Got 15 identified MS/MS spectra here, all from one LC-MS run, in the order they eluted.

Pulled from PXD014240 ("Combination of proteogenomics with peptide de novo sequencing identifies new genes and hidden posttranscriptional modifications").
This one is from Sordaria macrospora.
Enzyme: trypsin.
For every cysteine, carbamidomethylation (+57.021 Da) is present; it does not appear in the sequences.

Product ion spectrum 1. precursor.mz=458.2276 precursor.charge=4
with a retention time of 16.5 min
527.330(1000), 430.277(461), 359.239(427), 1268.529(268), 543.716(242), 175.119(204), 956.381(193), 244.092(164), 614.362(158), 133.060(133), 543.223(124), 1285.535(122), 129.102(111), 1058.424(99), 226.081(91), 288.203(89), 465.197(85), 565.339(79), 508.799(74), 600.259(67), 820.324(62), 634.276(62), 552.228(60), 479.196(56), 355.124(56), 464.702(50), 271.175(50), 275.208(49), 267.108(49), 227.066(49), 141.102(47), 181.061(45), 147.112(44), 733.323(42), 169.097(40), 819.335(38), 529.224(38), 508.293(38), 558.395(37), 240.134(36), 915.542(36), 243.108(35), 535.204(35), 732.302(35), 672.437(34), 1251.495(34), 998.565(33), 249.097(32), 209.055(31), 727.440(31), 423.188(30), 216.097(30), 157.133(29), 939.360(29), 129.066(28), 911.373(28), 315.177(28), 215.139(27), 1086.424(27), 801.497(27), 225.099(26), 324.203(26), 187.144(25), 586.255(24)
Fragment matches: y1 (175.119) | y2 (288.203) | y3 (359.239) | y4 (430.277) | y5 (527.330) | y6 (614.362) | y7 (727.440) | b2 (243.108) | b9^2 (552.228) | y2-NH3 (271.175) | b2-H2O (225.099) | b2-NH3 (226.081) | b3-NH3 (355.124) | b7-H2O (819.335) | b7-NH3 (820.324) | b8-NH3^2 (479.196) | b9-NH3 (1086.424) | b9-H2O^2 (543.223) | b9-NH3^2 (543.716) | b10-NH3^2 (600.259) | int. PA-CO (141.102) | int. PA (169.097) | int. NE-CO (216.097) | int. PAA (240.134) | int. NE (244.092) | int. HE-H2O (249.097) | int. HE (267.108)
Assignment: QNEAQHEHELSPAALR (0.99)
Explained intensity: 63% | Protein match: Uncharacterized protein (SMACR_08204, A0A8S8ZES2)

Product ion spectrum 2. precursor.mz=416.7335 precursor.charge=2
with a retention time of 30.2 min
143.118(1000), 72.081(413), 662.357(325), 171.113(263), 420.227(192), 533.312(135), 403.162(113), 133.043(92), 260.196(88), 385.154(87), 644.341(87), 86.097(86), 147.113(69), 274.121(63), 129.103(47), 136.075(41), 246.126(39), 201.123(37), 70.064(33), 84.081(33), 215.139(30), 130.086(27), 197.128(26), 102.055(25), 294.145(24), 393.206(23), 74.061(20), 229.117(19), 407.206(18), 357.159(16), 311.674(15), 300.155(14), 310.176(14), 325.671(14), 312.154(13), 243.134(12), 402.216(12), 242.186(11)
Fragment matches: y1 (147.113) | y2 (260.196) | y3 (420.227) | y4 (533.312) | y5 (662.357) | b2 (171.113) | b3 (300.155) | y1-H2O (129.103) | y1-NH3 (130.086) | y2-H2O (242.186) | y3-H2O (402.216) | y5-H2O (644.341) | a2 (143.118) | int. VE-CO (201.123) | int. EI-CO (215.139) | int. VE (229.117) | int. EI (243.134) | int. IC-CO (246.126) | int. IC (274.121) | int. EIC-H2O (385.154) | int. EIC (403.162) | Imm-V (72.081) | Imm-K-NH3 (84.081) | Imm-L/I (86.097) | Imm-E (102.055) | Imm-C(cam) (133.043)
Assignment: AVEICLK (0.99)
Explained intensity: 93% | Protein match: Protein transport protein SEC31 (SMACR_06728, A0A8S8ZL78)

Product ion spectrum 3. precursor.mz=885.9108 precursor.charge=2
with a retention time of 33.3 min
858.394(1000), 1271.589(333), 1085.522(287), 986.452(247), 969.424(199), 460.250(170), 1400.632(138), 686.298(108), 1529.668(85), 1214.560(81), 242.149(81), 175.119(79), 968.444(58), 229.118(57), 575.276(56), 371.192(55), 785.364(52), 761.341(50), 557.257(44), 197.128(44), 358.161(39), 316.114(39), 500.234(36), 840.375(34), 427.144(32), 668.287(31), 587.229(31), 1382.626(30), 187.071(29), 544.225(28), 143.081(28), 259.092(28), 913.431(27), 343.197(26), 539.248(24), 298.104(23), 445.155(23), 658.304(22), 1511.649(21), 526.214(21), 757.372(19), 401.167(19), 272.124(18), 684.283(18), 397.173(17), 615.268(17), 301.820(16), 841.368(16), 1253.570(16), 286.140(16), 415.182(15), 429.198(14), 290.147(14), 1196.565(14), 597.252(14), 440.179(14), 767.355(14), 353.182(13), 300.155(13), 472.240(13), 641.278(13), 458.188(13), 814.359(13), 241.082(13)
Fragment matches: y1 (175.119) | y2 (290.147) | y4 (460.250) | y5 (575.276) | y7 (761.341) | y8 (858.394) | y9 (986.452) | y10 (1085.522) | y11 (1214.560) | y12 (1271.589) | y13 (1400.632) | y14 (1529.668) | b2 (143.081) | b3 (242.149) | b4 (371.192) | b5 (500.234) | b6 (557.257) | b7 (686.298) | b8 (785.364) | b9 (913.431) | y8-H2O (840.375) | y8-NH3 (841.368) | y9-H2O (968.444) | y9-NH3 (969.424) | y12-H2O (1253.570) | y13-H2O (1382.626) | y14-H2O (1511.649) | b4-H2O (353.182) | b6-H2O (539.248) | b7-H2O (668.287) | b8-H2O (767.355) | a4 (343.197) | a5 (472.240) | a7 (658.304) | a8 (757.372) | int. EG (187.071) | int. VE (229.118) | int. EE-H2O (241.082) | int. EE (259.092) | int. GEV (286.140) | int. EEG-H2O (298.104) | int. AVE (300.155) | int. EEG (316.114) | int. VEE (358.161) | int. DGLD (401.167) | int. VEEG (415.182) | int. AVEE (429.198) | int. EEGE (445.155)
Assignment: AAVEEGEVQPGEDGLDR (0.99)
Explained intensity: 92% | Protein match: Isochorismatase-like domain-containing protein (SMACR_06694, A0A8S8ZKN8)

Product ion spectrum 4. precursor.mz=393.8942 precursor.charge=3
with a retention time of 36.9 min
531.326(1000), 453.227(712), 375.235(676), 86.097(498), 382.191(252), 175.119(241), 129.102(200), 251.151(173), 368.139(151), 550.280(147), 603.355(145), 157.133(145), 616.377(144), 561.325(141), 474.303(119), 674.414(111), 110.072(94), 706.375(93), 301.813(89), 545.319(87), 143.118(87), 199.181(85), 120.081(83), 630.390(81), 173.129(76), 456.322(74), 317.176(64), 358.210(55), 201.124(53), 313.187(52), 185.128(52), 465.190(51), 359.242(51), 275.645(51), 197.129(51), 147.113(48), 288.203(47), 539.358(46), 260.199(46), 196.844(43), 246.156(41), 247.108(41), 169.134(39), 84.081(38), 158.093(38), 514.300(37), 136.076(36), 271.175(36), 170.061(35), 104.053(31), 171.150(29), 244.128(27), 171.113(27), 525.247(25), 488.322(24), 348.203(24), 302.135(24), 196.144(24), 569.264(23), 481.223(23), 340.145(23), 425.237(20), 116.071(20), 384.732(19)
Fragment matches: y1 (175.119) | y2 (288.203) | y3 (375.235) | y4 (474.303) | y5 (531.326) | y6 (630.390) | b2 (251.151) | b3 (382.191) | b4 (453.227) | b5 (550.280) | b5^2 (275.645) | b7 (706.375) | y1-NH3 (158.093) | y2-NH3 (271.175) | y3-NH3 (358.210) | y5-NH3 (514.300) | a4 (425.237) | int. PV-CO (169.134) | int. SI-CO (173.129) | int. PV (197.129) | int. SI (201.124) | int. GVS (244.128) | int. HMA (340.145) | Imm-L/I (86.097) | Imm-M (104.053) | Imm-H (110.072)
Assignment: LHMAPVGVSIR (0.99)
Explained intensity: 66% | Protein match: DNA topoisomerase I (SMACR_04614, A0A8S8ZYZ8)

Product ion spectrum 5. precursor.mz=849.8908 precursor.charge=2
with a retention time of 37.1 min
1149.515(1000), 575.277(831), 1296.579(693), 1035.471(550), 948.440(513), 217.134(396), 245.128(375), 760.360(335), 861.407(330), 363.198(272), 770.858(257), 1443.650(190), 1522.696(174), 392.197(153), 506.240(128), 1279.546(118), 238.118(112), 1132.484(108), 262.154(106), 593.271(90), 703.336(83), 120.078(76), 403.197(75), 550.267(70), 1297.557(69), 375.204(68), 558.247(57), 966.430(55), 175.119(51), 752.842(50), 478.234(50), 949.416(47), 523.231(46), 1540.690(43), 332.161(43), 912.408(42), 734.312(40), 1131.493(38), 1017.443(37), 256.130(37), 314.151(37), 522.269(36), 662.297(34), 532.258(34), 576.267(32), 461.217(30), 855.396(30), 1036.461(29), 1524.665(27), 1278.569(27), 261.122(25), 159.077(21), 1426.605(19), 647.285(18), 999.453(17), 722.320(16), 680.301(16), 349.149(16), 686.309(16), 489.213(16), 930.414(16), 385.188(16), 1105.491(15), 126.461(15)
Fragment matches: y1 (175.119) | y2 (262.154) | y3 (363.198) | y5 (575.277) | y6 (703.336) | y7 (760.360) | y8 (861.407) | y9 (948.440) | y10 (1035.471) | y11 (1149.515) | y12 (1296.579) | y13 (1443.650) | y13^2 (722.320) | y14 (1540.690) | y14^2 (770.858) | b2 (159.077) | b3 (256.130) | b4 (403.197) | b5 (550.267) | b15 (1524.665) | y2-NH3 (245.128) | y5-NH3 (558.247) | y6-NH3 (686.309) | y11-H2O (1131.493) | y11-NH3 (1132.484) | y12-H2O (1278.569) | y12-NH3 (1279.546) | y14-H2O (1522.696) | b3-H2O (238.118) | b4-H2O (385.188) | b5-H2O (532.258) | b6-NH3 (647.285) | b7-NH3 (734.312) | a4 (375.204) | a5 (522.269) | int. SPF-H2O (314.151) | int. SPF (332.161) | int. FNS (349.149) | int. PFF (392.197) | int. PFFN (506.240) | int. PFFNS (593.271) | int. PFFNSS (680.301) | Imm-F (120.078)
Assignment: ASPFFNSSTGQPDTSR (0.99)
Explained intensity: 87% | Protein match: Sialidase domain-containing protein (SMACR_05858, A0A8S8ZM55)

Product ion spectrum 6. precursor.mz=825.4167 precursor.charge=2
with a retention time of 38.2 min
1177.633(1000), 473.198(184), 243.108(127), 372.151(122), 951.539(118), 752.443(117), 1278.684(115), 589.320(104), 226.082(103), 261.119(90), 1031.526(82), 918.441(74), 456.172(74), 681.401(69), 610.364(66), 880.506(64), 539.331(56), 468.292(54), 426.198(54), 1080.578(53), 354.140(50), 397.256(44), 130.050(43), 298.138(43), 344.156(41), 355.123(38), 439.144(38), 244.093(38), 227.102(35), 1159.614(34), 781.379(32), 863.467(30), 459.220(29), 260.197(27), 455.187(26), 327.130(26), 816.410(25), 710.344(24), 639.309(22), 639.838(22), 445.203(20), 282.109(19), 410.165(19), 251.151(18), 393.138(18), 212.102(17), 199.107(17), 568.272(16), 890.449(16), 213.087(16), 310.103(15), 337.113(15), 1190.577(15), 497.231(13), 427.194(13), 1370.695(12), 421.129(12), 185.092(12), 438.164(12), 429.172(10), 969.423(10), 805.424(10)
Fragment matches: y2 (260.197) | y3 (397.256) | y4 (468.292) | y5 (539.331) | y6 (610.364) | y7 (681.401) | y8 (752.443) | y9 (880.506) | y10 (951.539) | y11 (1080.578) | y12 (1177.633) | y12^2 (589.320) | y13 (1278.684) | y13^2 (639.838) | b1 (130.050) | b2 (244.093) | b3 (372.151) | b4 (473.198) | b9 (969.423) | y9-NH3 (863.467) | y12-H2O (1159.614) | b2-H2O (226.082) | b3-H2O (354.140) | b3-NH3 (355.123) | b4-H2O (455.187) | b4-NH3 (456.172) | a3 (344.156) | a4 (445.203) | parent-H2O^2 (816.410) | int. TP (199.107) | int. PE (227.102) | int. NQ (243.108) | int. HL (251.151) | int. PEA (298.138) | int. PEAQ (426.198) | int. PEAQAA (568.272)
Assignment: [+42.0106]-SNQTPEAQAAAAAHLK (0.99)
Explained intensity: 82% | Protein match: Vps72/YL1 C-terminal domain-containing protein (SMACR_00960, A0A8S8ZVU6)

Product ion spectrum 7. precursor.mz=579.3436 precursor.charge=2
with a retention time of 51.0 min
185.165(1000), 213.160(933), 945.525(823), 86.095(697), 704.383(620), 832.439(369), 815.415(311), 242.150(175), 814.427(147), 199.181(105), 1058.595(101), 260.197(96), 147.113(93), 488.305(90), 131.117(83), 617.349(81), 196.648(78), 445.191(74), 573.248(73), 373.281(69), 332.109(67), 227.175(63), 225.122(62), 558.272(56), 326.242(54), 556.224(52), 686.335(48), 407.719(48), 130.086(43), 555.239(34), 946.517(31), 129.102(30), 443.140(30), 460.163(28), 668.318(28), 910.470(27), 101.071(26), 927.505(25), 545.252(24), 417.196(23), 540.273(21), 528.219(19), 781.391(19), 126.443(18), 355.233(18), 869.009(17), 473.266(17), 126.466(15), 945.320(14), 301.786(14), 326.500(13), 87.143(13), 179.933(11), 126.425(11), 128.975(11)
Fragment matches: y1 (147.113) | y2 (260.197) | y3 (373.281) | y4 (488.305) | y5 (617.349) | y6 (704.383) | y7 (832.439) | y8 (945.525) | y8^2 (473.266) | b2 (213.160) | b3 (326.242) | y1-H2O (129.102) | y1-NH3 (130.086) | y7-H2O (814.427) | y7-NH3 (815.415) | y7-H2O^2 (407.719) | y8-H2O (927.505) | a2 (185.165) | int. LL-CO (199.181) | int. LL (227.175) | int. LQ (242.150) | int. SED (332.109) | int. LLQ (355.233) | int. SEDI (445.191) | int. QSED (460.163) | Imm-L/I (86.095) | Imm-Q (101.071)
Assignment: VLLQSEDILK (0.99)
Explained intensity: 87% | Protein match: Peptide hydrolase (SMACR_01126, A0A8S8ZU21)

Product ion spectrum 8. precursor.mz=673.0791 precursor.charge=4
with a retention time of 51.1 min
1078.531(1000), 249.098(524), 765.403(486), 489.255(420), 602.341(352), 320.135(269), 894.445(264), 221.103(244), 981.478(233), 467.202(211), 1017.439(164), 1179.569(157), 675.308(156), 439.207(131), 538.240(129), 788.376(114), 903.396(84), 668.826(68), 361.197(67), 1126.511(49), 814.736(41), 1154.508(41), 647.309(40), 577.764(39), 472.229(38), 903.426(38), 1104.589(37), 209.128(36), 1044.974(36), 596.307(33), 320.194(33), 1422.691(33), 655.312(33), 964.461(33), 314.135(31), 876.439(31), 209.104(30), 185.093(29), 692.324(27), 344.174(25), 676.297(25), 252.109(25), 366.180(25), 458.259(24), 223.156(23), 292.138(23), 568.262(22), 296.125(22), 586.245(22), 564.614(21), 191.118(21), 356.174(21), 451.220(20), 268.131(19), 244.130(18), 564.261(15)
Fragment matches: y2 (361.197) | y3 (489.255) | y4 (602.341) | y5 (765.403) | y6 (894.445) | y7 (981.478) | y8 (1078.531) | y9 (1179.569) | y11 (1422.691) | y14^3 (596.307) | b2 (249.098) | b3 (320.135) | b4 (467.202) | b5 (538.240) | b6 (675.308) | b7 (788.376) | b8 (903.396) | b9 (1017.439) | b10 (1154.508) | b10^2 (577.764) | y2-NH3 (344.174) | y3-NH3 (472.229) | y6-H2O (876.439) | y6-NH3^2 (439.207) | y7-NH3 (964.461) | a2 (221.103) | a3 (292.138) | a10 (1126.511) | parent-NH3^4 (668.826) | int. PS (185.093) | int. HA (209.104) | int. DK (244.130) | int. NH (252.109) | int. PSE-H2O (296.125) | int. PSE (314.135) | int. HAF (356.174) | int. LDKT (458.259)
Assignment: [-17.0265]-QHAFAHIDNHLDKTPSEYIQWR (0.99)
Explained intensity: 91% | Protein match: Elongation factor 3 (SMACR_03040, A0A8S8ZNZ7)

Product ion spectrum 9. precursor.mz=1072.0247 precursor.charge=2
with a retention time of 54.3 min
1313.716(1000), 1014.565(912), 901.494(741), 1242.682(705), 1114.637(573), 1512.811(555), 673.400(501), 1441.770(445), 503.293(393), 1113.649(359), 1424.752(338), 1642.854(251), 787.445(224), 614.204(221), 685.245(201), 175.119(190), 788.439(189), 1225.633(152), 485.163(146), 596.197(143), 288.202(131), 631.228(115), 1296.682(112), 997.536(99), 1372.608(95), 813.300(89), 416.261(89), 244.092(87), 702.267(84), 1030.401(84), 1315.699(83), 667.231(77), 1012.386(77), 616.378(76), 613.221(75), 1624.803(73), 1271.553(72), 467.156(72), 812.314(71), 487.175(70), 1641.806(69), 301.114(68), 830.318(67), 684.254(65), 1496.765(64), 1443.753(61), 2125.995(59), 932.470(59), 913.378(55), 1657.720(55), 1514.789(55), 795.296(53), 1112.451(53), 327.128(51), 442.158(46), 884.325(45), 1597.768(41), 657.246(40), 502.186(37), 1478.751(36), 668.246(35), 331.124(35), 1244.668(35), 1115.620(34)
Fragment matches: y1 (175.119) | y2 (288.202) | y3 (416.261) | y4 (503.293) | y5 (616.378) | y6 (673.400) | y7 (787.445) | y8 (901.494) | y9 (1014.565) | y10 (1113.649) | y11 (1242.682) | y12 (1313.716) | y13 (1441.770) | y14 (1512.811) | b4 (331.124) | b6 (502.186) | b7 (631.228) | b8 (702.267) | b9 (830.318) | b11 (1030.401) | y9-NH3 (997.536) | y11-NH3 (1225.633) | y12-NH3 (1296.682) | y13-NH3 (1424.752) | y15-NH3 (1624.803) | b6-NH3 (485.163) | b7-H2O (613.221) | b7-NH3 (614.204) | b8-H2O (684.254) | b8-NH3 (685.245) | b9-H2O (812.314) | b9-NH3 (813.300) | b10-NH3 (884.325) | b11-H2O (1012.386) | b12-NH3 (1112.451) | int. NE (244.092) | int. GNE (301.114)
Assignment: GSADGNEAQAEVLNNGLSQIR (0.99)
Explained intensity: 78% | Protein match: Pyrroloquinoline quinone-dependent pyranose dehydrogenase beta-propeller domain-containing protein (SMACR_09305, A0A8S8ZWW0)

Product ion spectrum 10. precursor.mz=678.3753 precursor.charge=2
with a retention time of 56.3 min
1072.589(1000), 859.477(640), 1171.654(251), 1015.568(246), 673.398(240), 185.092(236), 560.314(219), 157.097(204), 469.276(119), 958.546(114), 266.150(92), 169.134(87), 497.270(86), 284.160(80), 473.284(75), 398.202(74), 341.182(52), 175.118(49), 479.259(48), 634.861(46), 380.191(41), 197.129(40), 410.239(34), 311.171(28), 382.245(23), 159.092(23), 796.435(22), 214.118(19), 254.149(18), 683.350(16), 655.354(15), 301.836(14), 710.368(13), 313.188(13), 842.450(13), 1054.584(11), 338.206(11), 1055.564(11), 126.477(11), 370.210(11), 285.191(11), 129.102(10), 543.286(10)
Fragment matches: y1 (175.118) | y4 (473.284) | y5 (560.314) | y6 (673.398) | y7 (859.477) | y8 (958.546) | y9 (1015.568) | y10 (1072.589) | y11 (1171.654) | y12^2 (634.861) | b2 (185.092) | b3 (284.160) | b4 (341.182) | b5 (398.202) | b6 (497.270) | b7 (683.350) | b8 (796.435) | y5-NH3 (543.286) | y7-NH3 (842.450) | y10-H2O (1054.584) | y10-NH3 (1055.564) | b3-H2O (266.150) | b5-H2O (380.191) | b6-H2O (479.259) | a2 (157.097) | a4 (313.188) | a5 (370.210) | a6 (469.276) | a7 (655.354) | int. PV-CO (169.134) | int. PV (197.129) | int. VGG (214.118) | int. PVG (254.149) | int. PVGG (311.171) | int. PVGGV (410.239) | Imm-W (159.092)
Assignment: SPVGGVWLSGQIR (0.99)
Explained intensity: 98% | Protein match: Actin-related protein 4 (SMACR_05805, A0A8S8ZLA6)

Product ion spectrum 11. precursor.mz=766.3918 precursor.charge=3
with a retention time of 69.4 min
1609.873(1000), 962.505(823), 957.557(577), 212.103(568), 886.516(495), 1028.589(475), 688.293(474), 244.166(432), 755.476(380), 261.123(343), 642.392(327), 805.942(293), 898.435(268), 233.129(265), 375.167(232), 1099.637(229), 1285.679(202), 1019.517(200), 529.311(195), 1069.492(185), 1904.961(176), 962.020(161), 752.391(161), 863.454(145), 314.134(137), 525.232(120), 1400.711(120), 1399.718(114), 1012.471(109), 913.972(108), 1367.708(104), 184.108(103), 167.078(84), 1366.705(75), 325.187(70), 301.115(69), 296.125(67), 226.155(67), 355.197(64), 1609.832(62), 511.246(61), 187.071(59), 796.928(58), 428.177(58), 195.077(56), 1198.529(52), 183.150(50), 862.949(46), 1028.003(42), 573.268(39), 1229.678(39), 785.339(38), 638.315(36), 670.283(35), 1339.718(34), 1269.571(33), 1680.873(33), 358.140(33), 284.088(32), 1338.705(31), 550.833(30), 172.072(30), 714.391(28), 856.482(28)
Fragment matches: y2 (244.166) | y4 (529.311) | y5 (642.392) | y6 (755.476) | y7 (886.516) | y8 (957.557) | y9 (1028.589) | y10 (1099.637) | y12 (1285.679) | y13 (1399.718) | y15 (1609.873) | y16^2 (862.949) | b2 (261.123) | b3 (375.167) | b5 (573.268) | b6 (688.293) | b7 (785.339) | b8 (898.435) | b9 (1012.471) | b10 (1069.492) | b11 (1198.529) | b12 (1269.571) | y2-H2O (226.155) | y3-H2O (355.197) | y15-NH3^2 (796.928) | y18-H2O (1904.961) | b3-NH3 (358.140) | b6-H2O (670.283) | a2 (233.129) | int. NG (172.072) | int. PN-CO (184.108) | int. GE (187.071) | int. PN (212.103) | int. PTD-H2O (296.125) | int. NGE (301.115) | int. PTD (314.134) | int. PLN (325.187) | int. NPTD (428.177) | int. PNPTD (525.232) | int. PTDPLN (638.315) | y13 M+1 (1400.711)
Assignment: YPNPTDPLNGEAAAMLLREPK (0.95)
Explained intensity: 76% | Protein match: UBC core domain-containing protein (SMACR_06996, A0A8S8ZRU0)

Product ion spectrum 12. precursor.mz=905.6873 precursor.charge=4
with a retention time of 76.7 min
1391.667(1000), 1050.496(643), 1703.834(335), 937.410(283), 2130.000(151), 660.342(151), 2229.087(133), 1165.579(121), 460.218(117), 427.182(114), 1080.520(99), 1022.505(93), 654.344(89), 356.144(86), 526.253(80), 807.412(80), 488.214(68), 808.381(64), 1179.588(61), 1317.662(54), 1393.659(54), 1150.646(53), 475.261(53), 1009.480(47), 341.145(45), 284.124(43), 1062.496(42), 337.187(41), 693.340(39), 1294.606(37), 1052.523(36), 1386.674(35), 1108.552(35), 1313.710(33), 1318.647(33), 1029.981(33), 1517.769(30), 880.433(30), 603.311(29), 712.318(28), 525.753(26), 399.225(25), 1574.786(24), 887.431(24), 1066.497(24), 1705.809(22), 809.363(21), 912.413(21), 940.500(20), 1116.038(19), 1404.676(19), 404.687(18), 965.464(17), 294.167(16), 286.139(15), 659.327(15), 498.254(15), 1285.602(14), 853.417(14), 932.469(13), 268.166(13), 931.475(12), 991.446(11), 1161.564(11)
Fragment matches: y5 (475.261) | y6 (603.311) | y7 (660.342) | y8 (807.412) | y11 (1108.552) | y12 (1165.579) | y13 (1294.606) | y14 (1391.667) | b2 (294.167) | b6 (693.340) | b7 (808.381) | b7^2 (404.687) | b8 (937.410) | b9 (1050.496) | b9^2 (525.753) | b12 (1317.662) | b12^2 (659.327) | b13 (1404.676) | b14 (1517.769) | b15 (1574.786) | b16 (1703.834) | b18^2 (965.464) | b19^2 (1029.981) | b20 (2130.000) | b21 (2229.087) | y9-NH3 (887.431) | b13-H2O (1386.674) | a9 (1022.505) | int. IPG (268.166) | int. GEP (284.124) | int. PEGG (341.145) | int. EPE (356.144) | int. PEEA (427.182) | int. PEGGF (488.214) | int. PEEAV (526.253)
Assignment: RHGNIDDEIPGLSLGEPEEAVPEGGFPFGQGATAR (0.99)
Explained intensity: 80% | Protein match: Glc8 protein (SMACR_07952, A0A8S8ZSQ0)

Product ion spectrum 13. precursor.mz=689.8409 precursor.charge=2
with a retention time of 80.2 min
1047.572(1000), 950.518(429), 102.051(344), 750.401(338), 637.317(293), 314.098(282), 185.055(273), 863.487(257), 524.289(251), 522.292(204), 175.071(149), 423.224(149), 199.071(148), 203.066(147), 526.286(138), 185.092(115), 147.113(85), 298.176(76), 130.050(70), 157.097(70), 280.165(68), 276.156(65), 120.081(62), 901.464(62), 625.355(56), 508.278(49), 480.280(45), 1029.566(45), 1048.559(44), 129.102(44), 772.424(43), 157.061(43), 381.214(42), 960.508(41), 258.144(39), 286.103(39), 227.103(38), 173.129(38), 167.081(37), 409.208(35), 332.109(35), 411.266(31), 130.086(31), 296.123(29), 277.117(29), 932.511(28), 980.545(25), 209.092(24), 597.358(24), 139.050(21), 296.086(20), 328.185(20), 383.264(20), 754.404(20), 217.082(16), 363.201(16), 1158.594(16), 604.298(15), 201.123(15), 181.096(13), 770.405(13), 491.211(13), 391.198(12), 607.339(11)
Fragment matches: y1 (147.113) | y2 (276.156) | y3 (423.224) | y4 (522.292) | y5 (637.317) | y6 (750.401) | y7 (863.487) | y8 (950.518) | y9 (1047.572) | y9^2 (524.289) | b2 (203.066) | b3 (332.109) | y1-H2O (129.102) | y1-NH3 (130.086) | y2-H2O (258.144) | y8-H2O (932.511) | y9-H2O (1029.566) | y10-H2O (1158.594) | b2-H2O (185.055) | b3-H2O (314.098) | a2 (175.071) | int. PS-CO (157.097) | int. PS-H2O (167.081) | int. SL-CO (173.129) | int. PS (185.092) | int. SE-H2O (199.071) | int. SL (201.123) | int. EP-H2O (209.092) | int. SE (217.082) | int. EP (227.103) | int. FE (277.117) | int. PSL-H2O (280.165) | int. PSL (298.176) | int. LDV (328.185) | int. DVFE (491.211) | int. PSLLD (526.286) | int. PSLLDV (625.355) | Imm-F (120.081)
Assignment: DSEPSLLDVFEK (0.99)
Explained intensity: 82% | Protein match: DUF4440 domain-containing protein (SMACR_07240, A0A8S8ZS55)

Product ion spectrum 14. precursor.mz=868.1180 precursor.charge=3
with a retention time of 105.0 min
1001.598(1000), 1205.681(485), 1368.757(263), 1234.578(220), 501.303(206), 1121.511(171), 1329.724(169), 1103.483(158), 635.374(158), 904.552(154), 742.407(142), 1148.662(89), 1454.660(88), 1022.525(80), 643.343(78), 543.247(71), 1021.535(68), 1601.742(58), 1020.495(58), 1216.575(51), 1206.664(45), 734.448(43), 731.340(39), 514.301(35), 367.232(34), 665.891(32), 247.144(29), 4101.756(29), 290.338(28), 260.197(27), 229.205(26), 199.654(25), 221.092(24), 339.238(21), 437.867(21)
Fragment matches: y2 (260.197) | y5 (635.374) | y6 (734.448) | y8 (904.552) | y9 (1001.598) | y9^2 (501.303) | y10 (1148.662) | y11 (1205.681) | y12 (1368.757) | b7 (731.340) | b11 (1121.511) | b12 (1234.578) | b14 (1454.660) | b15 (1601.742) | b11-H2O (1103.483) | b12-H2O (1216.575) | int. YG (221.092) | int. VF (247.144) | int. PGLV (367.232) | int. PGLVF (514.301) | int. PGLVFE (643.343)
Assignment: KFDGPADSTTTLYGFPGLVFEVLK (0.90)
Explained intensity: 81% | Protein match: Uncharacterized protein (SMACR_00206, A0A8S9A4A3)

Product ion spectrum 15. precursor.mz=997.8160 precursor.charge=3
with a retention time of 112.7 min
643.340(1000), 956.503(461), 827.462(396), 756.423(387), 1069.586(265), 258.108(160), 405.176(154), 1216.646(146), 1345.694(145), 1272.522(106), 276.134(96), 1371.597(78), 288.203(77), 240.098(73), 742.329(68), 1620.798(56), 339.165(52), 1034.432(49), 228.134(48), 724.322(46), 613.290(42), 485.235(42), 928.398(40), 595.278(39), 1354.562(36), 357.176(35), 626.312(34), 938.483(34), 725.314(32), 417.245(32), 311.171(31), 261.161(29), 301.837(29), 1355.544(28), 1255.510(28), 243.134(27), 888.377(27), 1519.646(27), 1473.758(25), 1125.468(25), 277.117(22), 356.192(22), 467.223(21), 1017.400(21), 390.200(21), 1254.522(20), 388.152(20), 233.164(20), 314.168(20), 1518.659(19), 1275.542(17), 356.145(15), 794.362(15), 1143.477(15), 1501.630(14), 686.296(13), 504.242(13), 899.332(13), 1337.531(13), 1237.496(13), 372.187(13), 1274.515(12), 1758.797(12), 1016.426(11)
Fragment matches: y2 (288.203) | y3 (417.245) | y5 (643.340) | y6 (756.423) | y7 (827.462) | y8 (956.503) | y9 (1069.586) | y10 (1216.646) | y11 (1345.694) | y12 (1473.758) | y13 (1620.798) | b2 (258.108) | b3 (357.176) | b4 (485.235) | b5 (613.290) | b6 (742.329) | b8 (928.398) | b10 (1143.477) | b11 (1272.522) | b12 (1371.597) | b13 (1518.659) | y5-NH3 (626.312) | y8-H2O (938.483) | b2-H2O (240.098) | b3-H2O (339.165) | b4-H2O (467.223) | b5-H2O (595.278) | b6-H2O (724.322) | b6-NH3 (725.314) | b10-H2O (1125.468) | b11-H2O (1254.522) | b11-NH3 (1255.510) | b12-NH3 (1354.562) | b13-NH3 (1501.630) | int. QV (228.134) | int. FL-CO (233.164) | int. LE (243.134) | int. FL (261.161) | int. FQ (276.134) | int. EF (277.117) | int. LEA (314.168) | int. PEE (356.145) | int. QVQ (356.192) | int. EFL-H2O (372.187) | int. EFL (390.200) | int. FQE (405.176) | int. EVFQ (504.242)
Assignment: EQVQQEGENTEVFQEFLEALPEELR (0.99)
Explained intensity: 93% | Protein match: HECT-type E3 ubiquitin transferase (SMACR_06263, A0A8S8ZDN5)